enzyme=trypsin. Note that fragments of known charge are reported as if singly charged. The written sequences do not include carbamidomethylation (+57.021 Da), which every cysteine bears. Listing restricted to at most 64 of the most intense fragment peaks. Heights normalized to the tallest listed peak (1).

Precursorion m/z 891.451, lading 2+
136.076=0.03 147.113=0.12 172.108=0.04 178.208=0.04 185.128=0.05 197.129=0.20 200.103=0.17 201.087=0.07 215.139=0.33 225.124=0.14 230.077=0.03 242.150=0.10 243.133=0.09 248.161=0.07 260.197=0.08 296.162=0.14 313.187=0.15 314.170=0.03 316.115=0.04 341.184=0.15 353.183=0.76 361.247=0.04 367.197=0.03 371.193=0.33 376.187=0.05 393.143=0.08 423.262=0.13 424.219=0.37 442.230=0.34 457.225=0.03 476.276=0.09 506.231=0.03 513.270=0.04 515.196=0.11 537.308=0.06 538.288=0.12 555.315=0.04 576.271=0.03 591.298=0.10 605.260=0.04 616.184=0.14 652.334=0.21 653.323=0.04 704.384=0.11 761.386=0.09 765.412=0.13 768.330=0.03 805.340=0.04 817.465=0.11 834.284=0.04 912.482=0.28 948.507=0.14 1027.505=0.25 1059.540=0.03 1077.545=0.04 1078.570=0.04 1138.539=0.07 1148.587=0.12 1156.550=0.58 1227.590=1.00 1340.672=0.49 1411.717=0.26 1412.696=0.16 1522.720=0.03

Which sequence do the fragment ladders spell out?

A neutral mass of 1780.887 Da follows from the precursor at m/z 891.451 with charge 2+.

y ions, from the C-terminus, starting at water plus a proton (19.018):
y1 147.113: +128.095 = K
y2 260.197: +113.084 = L/I
y3 423.262: +163.065 = Y
y4 538.288: +115.026 = D
y5 652.334: +114.046 = N
y6 765.412: +113.078 = L/I
y7 912.482: +147.070 = F
y8 1027.505: +115.023 = D
y9 1156.550: +129.045 = E
y10 1227.590: +71.040 = A
y11 1340.672: +113.082 = L/I
y12 1411.717: +71.045 = A
Remaining mass between the last y ion and MH+: 370.18 = an unassigned stretch

b series, reading in from the N-terminus, initial value a proton (1.007):
b2 243.133: +242.126 = a gap that may be E + L/I, or K + N (this step gives no order)
b3 371.193: +128.060 = Q
b4 442.230: +71.037 = A
b5 555.315: +113.085 = L/I
b 1522.720: +967.405 = an unassigned stretch
Last b ion to MH+ minus water: 241.16 = a gap that may be K + L/I (this step gives no order)

Partial sequence: [242.126 Da]QALAEDFLNDYLK. I and L are not distinguished.

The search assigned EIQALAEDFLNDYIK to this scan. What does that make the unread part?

242.126 = EI (calculated 242.127)
The peptide's calculated mass is 1780.888 Da.

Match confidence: very strong
Fragment assignments: y1 = 147.113 | y2 = 260.197 | y3 = 423.262 | y4 = 538.288 | y5 = 652.334 | y6 = 765.412 | y7 = 912.482 | y8 = 1027.505 | y9 = 1156.550 | y10 = 1227.590 | y11 = 1340.672 | y12 = 1411.717 | b2 = 243.133 | b3 = 371.193 | b4 = 442.230 | b5 = 555.315 | b13 = 1522.720 | y9-H2O = 1138.539 | y13-H2O++ = 761.386 | b2-H2O = 225.124 | b3-H2O = 353.183 | b4-H2O = 424.219 | b5-H2O = 537.308 | a2 = 215.139 | QA-CO internal = 172.108 | AL internal = 185.128 | QA internal = 200.103 | AE internal = 201.087 | ND internal = 230.077 | IQ internal = 242.150 | LAE-H2O internal = 296.162 | IQA internal = 313.187 | LAE internal = 314.170 | AED internal = 316.115 | DFL internal = 376.187 | NDY internal = 393.143 | imm. Y = 136.076